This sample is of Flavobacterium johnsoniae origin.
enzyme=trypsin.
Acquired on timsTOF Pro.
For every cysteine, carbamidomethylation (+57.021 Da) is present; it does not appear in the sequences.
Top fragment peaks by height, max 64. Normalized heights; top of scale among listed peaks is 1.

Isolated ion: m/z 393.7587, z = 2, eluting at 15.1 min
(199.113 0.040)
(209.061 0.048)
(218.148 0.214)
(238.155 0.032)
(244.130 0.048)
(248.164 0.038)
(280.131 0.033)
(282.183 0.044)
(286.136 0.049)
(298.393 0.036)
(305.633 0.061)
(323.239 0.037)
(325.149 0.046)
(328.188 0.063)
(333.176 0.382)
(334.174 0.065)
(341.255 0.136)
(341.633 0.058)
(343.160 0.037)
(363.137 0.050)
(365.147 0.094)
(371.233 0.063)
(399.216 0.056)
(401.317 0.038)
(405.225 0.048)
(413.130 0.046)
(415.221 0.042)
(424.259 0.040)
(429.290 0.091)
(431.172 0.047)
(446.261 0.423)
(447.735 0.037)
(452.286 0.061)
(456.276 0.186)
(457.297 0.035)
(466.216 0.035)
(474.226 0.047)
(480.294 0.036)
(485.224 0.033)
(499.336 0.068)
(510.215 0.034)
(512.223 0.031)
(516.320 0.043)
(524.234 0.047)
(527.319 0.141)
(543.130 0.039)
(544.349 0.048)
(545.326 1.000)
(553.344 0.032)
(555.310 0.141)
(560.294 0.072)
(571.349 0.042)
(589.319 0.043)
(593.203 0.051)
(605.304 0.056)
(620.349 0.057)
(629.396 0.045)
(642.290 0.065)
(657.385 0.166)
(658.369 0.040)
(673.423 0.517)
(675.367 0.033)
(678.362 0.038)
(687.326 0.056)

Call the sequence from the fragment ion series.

Neutral precursor mass: 785.503 Da, from m/z 393.7587 at charge 2+.

Series: y; read from: C-terminus; start: water plus a proton (19.018):
y2 218.148: +199.130 = perhaps A + K (order unknown)
y3 333.176: +115.028 = D
y4 446.261: +113.085 = L/I
y5 545.326: +99.065 = V
y6 673.423: +128.097 = K
Mass difference, last y ion to MH+: 113.09 = L/I

Partial sequence: LKVLD[199.130]. Leu and Ile weigh the same, so both are written L.

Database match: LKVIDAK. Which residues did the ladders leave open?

199.130 Da is AK, whose residues add up to 199.132.
The whole peptide comes to 785.501 Da, against 785.503 measured.

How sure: probable
Peak identities: 218.148 is y2; 323.239 is b3-H2O; 328.188 is int(VID); 333.176 is y3; 341.255 is b3; 446.261 is y4; 527.319 is y5-H2O; 545.326 is y5; 673.423 is y6